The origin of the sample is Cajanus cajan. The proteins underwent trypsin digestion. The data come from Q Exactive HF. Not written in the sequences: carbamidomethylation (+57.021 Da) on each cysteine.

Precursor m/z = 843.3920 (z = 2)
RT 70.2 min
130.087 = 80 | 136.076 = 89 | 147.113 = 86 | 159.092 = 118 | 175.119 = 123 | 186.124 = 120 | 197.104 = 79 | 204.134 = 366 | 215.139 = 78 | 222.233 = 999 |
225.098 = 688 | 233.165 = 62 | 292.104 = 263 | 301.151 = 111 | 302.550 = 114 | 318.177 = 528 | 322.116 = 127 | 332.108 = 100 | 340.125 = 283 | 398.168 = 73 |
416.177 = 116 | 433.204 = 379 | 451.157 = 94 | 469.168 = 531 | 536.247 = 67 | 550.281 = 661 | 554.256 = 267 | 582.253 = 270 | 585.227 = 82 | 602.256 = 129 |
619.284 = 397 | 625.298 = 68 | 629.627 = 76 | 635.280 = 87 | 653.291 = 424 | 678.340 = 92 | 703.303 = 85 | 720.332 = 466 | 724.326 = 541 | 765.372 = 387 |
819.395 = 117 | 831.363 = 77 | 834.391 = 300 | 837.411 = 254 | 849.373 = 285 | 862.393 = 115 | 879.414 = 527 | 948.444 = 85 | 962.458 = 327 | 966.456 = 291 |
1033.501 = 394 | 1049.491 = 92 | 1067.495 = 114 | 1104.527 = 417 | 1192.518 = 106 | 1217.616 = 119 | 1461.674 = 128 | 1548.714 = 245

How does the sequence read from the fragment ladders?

For precursor m/z 843.3920 and charge 2+: neutral mass 1684.769 Da.

y-ion ladder, read starting at the C-terminus, from H2O plus a proton (19.018):
y1 147.113: +128.095 = K
y2 204.134: +57.021 = G
y3 318.177: +114.043 = N
y4 433.204: +115.027 = D
y5 619.284: +186.080 = W
y6 720.332: +101.048 = T
y7 849.373: +129.041 = E
y8 962.458: +113.085 = L/I
y9 1033.501: +71.043 = A
y10 1104.527: +71.026 = A
y11 1217.616: +113.089 = L/I
y13 1461.674: +244.058 = a gap consistent with D + E
y14 1548.714: +87.040 = S
Last y ion to whole peptide (MH+): 137.06 = H

b series read N-terminus first; origin at a proton (1.007):
b2 225.098: +224.091 = a gap consistent with H + S
b3 340.125: +115.027 = D
b4 469.168: +129.043 = E
b5 582.253: +113.085 = L/I
b6 653.291: +71.038 = A
b7 724.326: +71.035 = A
b8 837.411: +113.085 = L/I
b9 966.456: +129.045 = E
b10 1067.495: +101.039 = T

With a calculated mass of 1684.769 Da, HSDELAALETWDNGK is the matched peptide. Caveat: nothing in these steps tells L from I.

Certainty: 0.99
Peaks accounted for:
225.098,b2
724.326,b7
469.168,b4
318.177,y3
720.332,y6
653.291,b6
1104.527,y10
619.284,y5
1033.501,y9
433.204,y4
204.134,y2
962.458,y8
834.391,p-H2O++
966.456,b9
849.373,y7
340.125,b3
582.253,b5
554.256,a5
837.411,b8
1548.714,y14
602.256,y5-NH3
1461.674,y13
322.116,b3-H2O
186.124,y2-H2O
1217.616,y11
159.092,imm(W)
819.395,b8-H2O
416.177,y4-NH3
1067.495,b10
301.151,y3-NH3
332.108,SDE internal
451.157,b4-H2O
1049.491,b10-H2O
635.280,b6-H2O
147.113,y1
948.444,b9-H2O
703.303,y6-NH3
130.087,y1-NH3
197.104,a2
831.363,y7-H2O
625.298,a6